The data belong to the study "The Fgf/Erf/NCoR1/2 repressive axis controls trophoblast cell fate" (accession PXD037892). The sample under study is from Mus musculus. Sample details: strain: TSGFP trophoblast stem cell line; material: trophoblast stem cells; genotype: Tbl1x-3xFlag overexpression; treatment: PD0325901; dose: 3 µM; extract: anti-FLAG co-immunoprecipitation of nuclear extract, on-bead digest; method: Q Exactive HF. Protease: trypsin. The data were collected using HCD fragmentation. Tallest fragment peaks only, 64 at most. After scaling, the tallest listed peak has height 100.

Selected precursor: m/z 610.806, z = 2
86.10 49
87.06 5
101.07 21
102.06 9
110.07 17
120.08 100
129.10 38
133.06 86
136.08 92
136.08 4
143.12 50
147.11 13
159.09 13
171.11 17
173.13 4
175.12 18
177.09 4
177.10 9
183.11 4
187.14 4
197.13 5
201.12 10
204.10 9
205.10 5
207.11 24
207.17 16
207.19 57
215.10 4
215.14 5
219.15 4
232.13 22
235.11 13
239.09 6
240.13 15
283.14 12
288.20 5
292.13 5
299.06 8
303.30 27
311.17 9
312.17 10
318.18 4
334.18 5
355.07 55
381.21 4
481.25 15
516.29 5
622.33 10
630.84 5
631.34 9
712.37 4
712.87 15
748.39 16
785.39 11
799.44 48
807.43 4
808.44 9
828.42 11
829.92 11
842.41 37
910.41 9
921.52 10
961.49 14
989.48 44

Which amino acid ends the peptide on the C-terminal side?
N, that is, asparagine.

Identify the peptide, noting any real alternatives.
VAGHSLGYGFVN - 99%

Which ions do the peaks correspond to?
mz,ion
86.10,imm L/I
87.06,imm N
110.07,imm H
120.08,imm F
133.06,y1
136.08,imm Y
143.12,a2
171.11,b2
173.13,int(SL-CO)
177.10,int(GF-CO)
183.11,int(SL-H2O)
201.12,int(SL)
205.10,int(GF)
215.10,y2-NH3
232.13,y2
334.18,int(LGY)
622.33,b7
785.39,b8
842.41,b9
961.49,a10
989.48,b10

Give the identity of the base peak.
Peak m/z 120.08 -> imm F: the immonium ion of phenylalanine.